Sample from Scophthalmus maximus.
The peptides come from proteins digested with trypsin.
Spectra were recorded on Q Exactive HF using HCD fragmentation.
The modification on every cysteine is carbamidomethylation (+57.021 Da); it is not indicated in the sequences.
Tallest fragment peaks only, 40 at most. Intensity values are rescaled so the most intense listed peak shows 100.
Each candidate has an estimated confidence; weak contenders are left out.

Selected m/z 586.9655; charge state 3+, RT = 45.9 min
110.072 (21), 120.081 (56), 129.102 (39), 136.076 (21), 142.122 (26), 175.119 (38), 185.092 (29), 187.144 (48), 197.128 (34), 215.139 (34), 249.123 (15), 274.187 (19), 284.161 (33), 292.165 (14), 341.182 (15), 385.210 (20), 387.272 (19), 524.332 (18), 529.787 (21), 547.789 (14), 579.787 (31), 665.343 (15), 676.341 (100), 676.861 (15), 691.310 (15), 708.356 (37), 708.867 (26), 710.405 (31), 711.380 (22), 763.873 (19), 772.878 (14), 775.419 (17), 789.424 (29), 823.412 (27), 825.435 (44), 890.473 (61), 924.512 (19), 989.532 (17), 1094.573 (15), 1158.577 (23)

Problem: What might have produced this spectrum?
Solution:
* LTESGLSM(+15.99)VDWHLVR - 99%

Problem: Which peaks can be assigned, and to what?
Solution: 175.12 y1 | 274.19 y2 | 387.27 y3 | 524.33 y4 | 710.41 y5 | 825.44 y6 | 924.51 y7 | 1158.58 y9 | 579.79 y9^2 | 708.36 y12^2 | 772.88 y13^2 | 823.41 y14^2 | 215.14 b2 | 1094.57 y9-CH4SO | 547.79 y9-CH4SO^2 | 763.87 y13-H2O^2 | 197.13 b2-H2O | 187.14 a2 | 110.07 Imm-H

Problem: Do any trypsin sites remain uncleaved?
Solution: Missed cleavages: none.

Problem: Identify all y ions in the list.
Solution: y1, y2, y3, y4, y5, y6, y7, y9, y12, y13 and y14.

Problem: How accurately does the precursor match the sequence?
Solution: Calculation gives m/z 586.9663, hence an error of -1.4 ppm.